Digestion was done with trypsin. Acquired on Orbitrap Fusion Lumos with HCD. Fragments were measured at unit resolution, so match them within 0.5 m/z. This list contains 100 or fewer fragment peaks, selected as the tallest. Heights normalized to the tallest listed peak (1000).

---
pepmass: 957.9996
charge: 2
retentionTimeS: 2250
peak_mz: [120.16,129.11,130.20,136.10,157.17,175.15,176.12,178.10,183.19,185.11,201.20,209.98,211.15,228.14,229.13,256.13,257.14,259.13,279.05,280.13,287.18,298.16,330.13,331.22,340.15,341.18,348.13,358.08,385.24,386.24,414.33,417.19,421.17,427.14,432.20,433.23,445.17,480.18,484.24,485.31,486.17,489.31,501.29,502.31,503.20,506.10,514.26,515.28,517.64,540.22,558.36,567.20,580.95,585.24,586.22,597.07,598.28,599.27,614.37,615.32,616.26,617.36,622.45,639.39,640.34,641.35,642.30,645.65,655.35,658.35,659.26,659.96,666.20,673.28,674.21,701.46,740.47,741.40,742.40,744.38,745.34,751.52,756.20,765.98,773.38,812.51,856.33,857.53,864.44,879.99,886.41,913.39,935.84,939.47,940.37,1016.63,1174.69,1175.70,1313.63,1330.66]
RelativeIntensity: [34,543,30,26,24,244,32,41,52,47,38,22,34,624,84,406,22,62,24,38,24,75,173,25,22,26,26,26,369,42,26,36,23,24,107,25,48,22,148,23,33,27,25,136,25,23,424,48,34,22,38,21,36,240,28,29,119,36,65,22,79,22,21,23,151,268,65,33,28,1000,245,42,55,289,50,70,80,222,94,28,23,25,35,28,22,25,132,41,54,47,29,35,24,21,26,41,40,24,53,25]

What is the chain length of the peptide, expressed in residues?
Its length is 16 residues.

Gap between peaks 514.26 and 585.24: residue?
A residue mass of 71.04, that of alanine (A), matches the observed gap of 70.98.

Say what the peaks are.
120.16 imm. F, 129.11 a1, 175.15 y1, 228.14 a2, 256.13 b2, 331.22 y2, 385.24 b3, 386.24 b3+i, 414.33 y3-H2O, 432.20 y3, 433.23 y3+i, 486.17 a4, 514.26 b4, 515.28 b4+i, 567.20 b5-H2O, 585.24 b5, 586.22 b5+i, 640.34 y5-H2O, 641.35 y5-NH3, 642.30 y5-NH3+i, 658.35 y5, 659.26 y5+i, 741.40 a7, 773.38 y6, 864.44 b8-H2O, 879.99 y15²⁺, 886.41 y7, 1330.66 y11

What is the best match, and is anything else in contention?
(cam)-VVEEAPSIFLDPETRR (90%)

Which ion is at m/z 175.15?
It is y1 at m/z 175.15: the last residue (R), charge 1+.

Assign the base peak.
m/z 658.35: y5, the last 5 residues (PETRR), charge 1+.

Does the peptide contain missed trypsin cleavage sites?
Cleavage did not occur after R15; the total is 1.